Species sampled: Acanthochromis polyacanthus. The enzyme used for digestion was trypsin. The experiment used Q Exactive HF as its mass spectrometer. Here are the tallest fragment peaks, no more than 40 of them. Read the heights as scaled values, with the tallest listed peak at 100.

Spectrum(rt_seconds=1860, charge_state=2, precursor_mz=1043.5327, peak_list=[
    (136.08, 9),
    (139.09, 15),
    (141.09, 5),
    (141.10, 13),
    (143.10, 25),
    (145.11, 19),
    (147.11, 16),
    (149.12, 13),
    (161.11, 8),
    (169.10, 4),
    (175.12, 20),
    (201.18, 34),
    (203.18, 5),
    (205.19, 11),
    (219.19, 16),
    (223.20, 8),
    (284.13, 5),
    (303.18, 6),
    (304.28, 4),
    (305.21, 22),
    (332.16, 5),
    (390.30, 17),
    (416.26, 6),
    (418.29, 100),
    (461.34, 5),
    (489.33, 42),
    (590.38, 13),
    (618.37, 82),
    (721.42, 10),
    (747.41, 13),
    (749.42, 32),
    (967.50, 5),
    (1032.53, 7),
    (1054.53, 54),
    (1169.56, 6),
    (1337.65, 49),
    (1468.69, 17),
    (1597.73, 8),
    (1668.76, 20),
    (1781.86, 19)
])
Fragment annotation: 175.12 (y1), 303.18 (y3), 416.26 (y4), 747.41 (y7), 967.50 (y9), 1054.53 (y10), 1169.56 (y11), 1337.65 (y13), 1468.69 (y14), 1597.73 (y15), 1668.76 (y16), 418.29 (b1), 489.33 (b2), 618.37 (b3), 749.42 (b4), 1032.53 (b7), 390.30 (a1), 461.34 (a2), 590.38 (a3), 721.42 (a4), 141.10 (int PA-CO), 169.10 (int PA), 284.13 (int PAD), 332.16 (int YPA), 136.08 (imm Y), 305.21 (tag ion)
Assignment: [+304.2054]-LAEMPADSGYPAYLGAR
How sure: 99%
Calculated monoisotopic mass: 2085.0508 Da; Intensity explained: 74%; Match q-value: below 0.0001; Neutral mass: 2085.051 Da